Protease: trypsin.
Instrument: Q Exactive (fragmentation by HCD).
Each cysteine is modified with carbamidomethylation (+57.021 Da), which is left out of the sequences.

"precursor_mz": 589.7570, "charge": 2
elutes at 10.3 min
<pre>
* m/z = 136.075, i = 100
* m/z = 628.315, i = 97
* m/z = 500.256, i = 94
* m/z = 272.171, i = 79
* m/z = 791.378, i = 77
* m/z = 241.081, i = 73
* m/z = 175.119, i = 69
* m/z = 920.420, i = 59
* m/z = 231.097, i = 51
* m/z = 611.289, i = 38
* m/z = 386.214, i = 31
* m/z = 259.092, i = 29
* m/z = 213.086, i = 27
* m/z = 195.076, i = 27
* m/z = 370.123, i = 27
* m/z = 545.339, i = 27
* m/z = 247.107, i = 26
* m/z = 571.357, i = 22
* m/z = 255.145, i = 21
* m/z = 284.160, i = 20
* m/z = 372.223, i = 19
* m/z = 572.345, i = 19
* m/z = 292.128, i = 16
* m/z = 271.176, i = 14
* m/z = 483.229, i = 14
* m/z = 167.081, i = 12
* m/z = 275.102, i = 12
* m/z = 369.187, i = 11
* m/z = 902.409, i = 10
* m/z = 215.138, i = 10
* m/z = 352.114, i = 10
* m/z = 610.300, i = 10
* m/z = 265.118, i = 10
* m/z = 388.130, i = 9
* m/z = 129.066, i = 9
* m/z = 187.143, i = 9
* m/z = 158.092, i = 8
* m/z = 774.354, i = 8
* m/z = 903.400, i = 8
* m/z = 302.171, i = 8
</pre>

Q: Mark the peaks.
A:
- 175.119: y1 +R
- 272.171: y2 +P
- 386.214: y3 +N
- 500.256: y4 +N
- 628.315: y5 +Q
- 791.378: y6 +Y
- 920.420: y7 +E
- 259.092: b2 +EE
- 388.130: b3 +E
- 158.092: y1-NH3
- 255.145: y2-NH3
- 369.187: y3-NH3
- 483.229: y4-NH3
- 611.289: y5-NH3
- 774.354: y6-NH3
- 902.409: y7-H2O
- 903.400: y7-NH3
- 241.081: b2-H2O
- 370.123: b3-H2O
- 231.097: a2
- 292.128: int YQ
- 136.075: imm. Y

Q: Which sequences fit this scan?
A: EEEYQNNPR [0.99]

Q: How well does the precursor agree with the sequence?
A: The deviation from the calculated m/z of 589.7573 is -0.5 ppm.

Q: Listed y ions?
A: y1, y2, y3, y4, y5, y6 and y7.